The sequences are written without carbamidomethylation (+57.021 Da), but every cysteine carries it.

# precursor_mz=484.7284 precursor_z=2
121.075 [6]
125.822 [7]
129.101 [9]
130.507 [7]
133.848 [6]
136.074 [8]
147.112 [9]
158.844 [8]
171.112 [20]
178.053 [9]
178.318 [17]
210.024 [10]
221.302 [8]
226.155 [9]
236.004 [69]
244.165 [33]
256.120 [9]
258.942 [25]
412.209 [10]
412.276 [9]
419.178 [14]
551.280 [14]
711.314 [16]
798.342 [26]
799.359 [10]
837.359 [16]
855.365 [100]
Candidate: IGSCSGYPK
Conf.: firm, 99%
Other contenders: none
Mods: only the fixed ones
Molecular formula: C41H65N11O14S
Precursor mass error: -1.1 ppm
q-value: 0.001
Precursor neutral mass: 967.442 Da
Marked peaks: 855.365: y8, 244.165: y2, 798.342: y7, 171.112: b2, 837.359: y8-H2O, 711.314: y6, 551.280: y5, 419.178: y8-H2O²⁺, 147.112: y1, 226.155: y2-H2O, 129.101: y1-H2O, 136.074: immonium Y

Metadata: Protease: trypsin. Note that the data were acquired on LTQ Orbitrap Elite with HCD fragmentation.